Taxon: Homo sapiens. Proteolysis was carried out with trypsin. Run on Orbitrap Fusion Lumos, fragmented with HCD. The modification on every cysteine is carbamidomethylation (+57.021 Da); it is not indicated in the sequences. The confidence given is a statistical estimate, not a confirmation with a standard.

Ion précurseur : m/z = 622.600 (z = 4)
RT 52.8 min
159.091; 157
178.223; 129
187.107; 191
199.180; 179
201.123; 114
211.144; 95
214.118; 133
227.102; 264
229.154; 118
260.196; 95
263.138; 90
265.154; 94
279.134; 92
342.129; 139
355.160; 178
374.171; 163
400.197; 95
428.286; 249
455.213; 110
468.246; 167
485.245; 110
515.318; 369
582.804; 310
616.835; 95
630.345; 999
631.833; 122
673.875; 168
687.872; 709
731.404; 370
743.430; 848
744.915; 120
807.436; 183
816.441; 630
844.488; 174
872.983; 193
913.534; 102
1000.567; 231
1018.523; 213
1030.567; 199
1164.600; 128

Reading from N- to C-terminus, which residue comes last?
Lysine, written K.

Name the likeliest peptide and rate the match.
  AQERPKLPEDPLLSGLLDSPALK: very high

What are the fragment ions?
internal LS (201.123), internal LP (211.144), internal PE (227.102), y2 (260.196), internal PED (342.129), y4 (428.286), internal LPED (455.213), b4 (485.245), y5 (515.318), b10²⁺ (582.804), y6 (630.345), b12²⁺ (687.872), y7 (743.430), b15-H2O²⁺ (807.436), b15²⁺ (816.441), b16²⁺ (872.983), y9 (913.534), y10 (1000.567), b10 (1164.600)

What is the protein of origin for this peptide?
Fatty acid synthase (FASN, P49327), residues 1203 to 1225.

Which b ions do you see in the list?
b4, b10, b12, b15 and b16.